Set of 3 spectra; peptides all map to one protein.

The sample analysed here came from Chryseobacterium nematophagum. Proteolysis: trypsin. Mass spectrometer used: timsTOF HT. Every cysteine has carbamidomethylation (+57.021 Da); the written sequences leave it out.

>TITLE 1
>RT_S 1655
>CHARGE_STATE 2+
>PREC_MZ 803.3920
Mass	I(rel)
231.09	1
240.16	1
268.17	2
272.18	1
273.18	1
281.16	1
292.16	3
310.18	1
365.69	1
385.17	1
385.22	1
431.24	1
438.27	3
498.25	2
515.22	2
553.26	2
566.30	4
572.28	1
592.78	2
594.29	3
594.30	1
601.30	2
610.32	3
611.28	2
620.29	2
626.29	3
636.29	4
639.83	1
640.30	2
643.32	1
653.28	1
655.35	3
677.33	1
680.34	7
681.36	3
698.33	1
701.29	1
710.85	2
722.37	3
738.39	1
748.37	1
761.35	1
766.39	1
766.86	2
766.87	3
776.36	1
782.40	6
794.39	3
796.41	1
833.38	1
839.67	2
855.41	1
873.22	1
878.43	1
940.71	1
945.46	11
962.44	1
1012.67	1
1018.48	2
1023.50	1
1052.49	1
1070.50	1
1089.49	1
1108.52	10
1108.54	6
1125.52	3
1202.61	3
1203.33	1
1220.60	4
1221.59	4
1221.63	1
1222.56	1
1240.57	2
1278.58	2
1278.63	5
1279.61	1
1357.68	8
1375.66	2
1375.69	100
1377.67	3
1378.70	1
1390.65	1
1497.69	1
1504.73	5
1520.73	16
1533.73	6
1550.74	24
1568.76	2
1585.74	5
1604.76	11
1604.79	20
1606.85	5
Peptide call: TEPGIYYTAGDKYK
Posterior probability: 99%
Ion assignments:
| m/z | ion |
|---|---|
| 231.09 | b2 |
| 268.17 | PGI internal |
| 292.16 | y2-H2O |
| 310.18 | y2 |
| 385.17 | b4 |
| 438.27 | y3 |
| 498.25 | b5 |
| 594.29 | PGIYY internal |
| 610.32 | y5 |
| 639.83 | y11++ |
| 640.30 | b12-NH3++ |
| 643.32 | b6-H2O |
| 681.36 | y6 |
| 782.40 | y7 |
| 794.39 | p-H2O++ |
| 945.46 | y8 |
| 1108.52 | y9 |
| 1221.63 | y10 |
| 1278.58 | b12-H2O |
| 1278.63 | y11 |
| 1357.68 | y12-H2O |
| 1375.69 | y12 |
| 1504.73 | y13 |

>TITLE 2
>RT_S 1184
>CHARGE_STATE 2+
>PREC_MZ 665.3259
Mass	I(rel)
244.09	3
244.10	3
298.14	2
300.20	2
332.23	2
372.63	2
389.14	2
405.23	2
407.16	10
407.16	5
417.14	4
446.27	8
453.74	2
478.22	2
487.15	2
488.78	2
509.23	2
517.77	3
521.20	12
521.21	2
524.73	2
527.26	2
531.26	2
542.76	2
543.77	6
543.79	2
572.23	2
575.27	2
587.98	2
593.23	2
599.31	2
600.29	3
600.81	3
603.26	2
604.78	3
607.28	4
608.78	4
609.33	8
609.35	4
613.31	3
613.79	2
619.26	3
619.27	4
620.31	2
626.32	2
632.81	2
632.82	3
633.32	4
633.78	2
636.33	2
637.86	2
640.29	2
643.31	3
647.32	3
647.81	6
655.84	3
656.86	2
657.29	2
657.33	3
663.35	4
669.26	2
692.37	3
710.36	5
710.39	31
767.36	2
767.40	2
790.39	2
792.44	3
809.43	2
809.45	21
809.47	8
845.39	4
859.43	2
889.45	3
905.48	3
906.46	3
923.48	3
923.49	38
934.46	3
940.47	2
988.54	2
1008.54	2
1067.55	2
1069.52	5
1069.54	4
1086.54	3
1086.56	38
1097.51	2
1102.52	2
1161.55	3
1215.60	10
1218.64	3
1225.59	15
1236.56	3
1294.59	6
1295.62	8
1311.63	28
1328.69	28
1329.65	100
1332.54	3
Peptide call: NEYNVTYNGKK
Posterior probability: 99%
Ion assignments:
| m/z | ion |
|---|---|
| 244.09 | b2 |
| 332.23 | y3 |
| 389.14 | b3-H2O |
| 405.23 | y7++ |
| 407.16 | b3 |
| 446.27 | y4 |
| 453.74 | y8-NH3++ |
| 521.20 | b4 |
| 609.33 | y5 |
| 692.37 | y6-H2O |
| 710.39 | y6 |
| 809.45 | y7 |
| 905.48 | y8-H2O |
| 906.46 | y8-NH3 |
| 923.49 | y8 |
| 1069.54 | y9-NH3 |
| 1086.56 | y9 |
| 1215.60 | y10 |
| 1329.65 | p |

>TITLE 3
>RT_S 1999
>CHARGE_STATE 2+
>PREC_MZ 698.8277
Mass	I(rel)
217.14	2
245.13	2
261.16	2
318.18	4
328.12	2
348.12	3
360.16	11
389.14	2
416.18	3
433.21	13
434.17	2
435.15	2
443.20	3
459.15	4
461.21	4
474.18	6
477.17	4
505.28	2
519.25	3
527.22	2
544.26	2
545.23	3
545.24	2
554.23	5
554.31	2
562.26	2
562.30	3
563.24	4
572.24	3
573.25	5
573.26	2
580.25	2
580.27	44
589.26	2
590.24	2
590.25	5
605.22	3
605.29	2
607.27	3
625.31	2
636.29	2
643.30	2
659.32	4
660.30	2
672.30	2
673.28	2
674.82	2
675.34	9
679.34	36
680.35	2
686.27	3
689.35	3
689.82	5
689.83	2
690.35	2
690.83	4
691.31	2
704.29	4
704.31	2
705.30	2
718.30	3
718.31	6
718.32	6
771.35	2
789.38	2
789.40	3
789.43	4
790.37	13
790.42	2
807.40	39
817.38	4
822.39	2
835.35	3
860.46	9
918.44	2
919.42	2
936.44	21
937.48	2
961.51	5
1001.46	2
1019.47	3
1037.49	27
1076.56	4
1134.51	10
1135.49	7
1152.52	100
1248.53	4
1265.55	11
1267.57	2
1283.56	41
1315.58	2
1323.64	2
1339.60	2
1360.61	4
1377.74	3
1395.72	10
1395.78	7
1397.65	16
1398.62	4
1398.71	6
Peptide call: IMDTEQVFDGNK
Posterior probability: 99%
Ion assignments:
| m/z | ion |
|---|---|
| 217.14 | a2 |
| 245.13 | b2 |
| 261.16 | y2 |
| 318.18 | y3 |
| 348.12 | MDT internal |
| 360.16 | b3 |
| 416.18 | y4-NH3 |
| 433.21 | y4 |
| 434.17 | FDGN internal |
| 443.20 | b4-H2O |
| 461.21 | b4 |
| 474.18 | DTEQ internal |
| 477.17 | MDTE internal |
| 519.25 | y9++ |
| 562.26 | y5-H2O |
| 563.24 | y5-NH3 |
| 572.24 | b5-H2O |
| 580.27 | y5 |
| 590.25 | b5 |
| 679.34 | y6 |
| 689.82 | p-H2O++ |
| 718.31 | b6 |
| 789.38 | y7-H2O |
| 790.37 | y7-NH3 |
| 807.40 | y7 |
| 817.38 | b7 |
| 918.44 | y8-H2O |
| 919.42 | y8-NH3 |
| 936.44 | y8 |
| 1019.47 | y9-H2O |
| 1037.49 | y9 |
| 1134.51 | y10-H2O |
| 1135.49 | y10-NH3 |
| 1152.52 | y10 |
| 1265.55 | y11-H2O |
| 1283.56 | y11 |
Likely interfering peptide: VGYNTAINGPFNK (2+), giving y4 505.28, y7 789.43, y8 860.46, y9 961.51

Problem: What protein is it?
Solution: Outer membrane lipoprotein carrier protein LolA (D1631_10595, A0A3M7LB71).

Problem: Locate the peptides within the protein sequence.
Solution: TEPGIYYTAGDKYK (64-77), IMDTEQVFDGNK (80-91), NEYNVTYNGKK (125-135).

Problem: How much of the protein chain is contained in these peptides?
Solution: Sequence coverage is 17% (37 of 215 residues).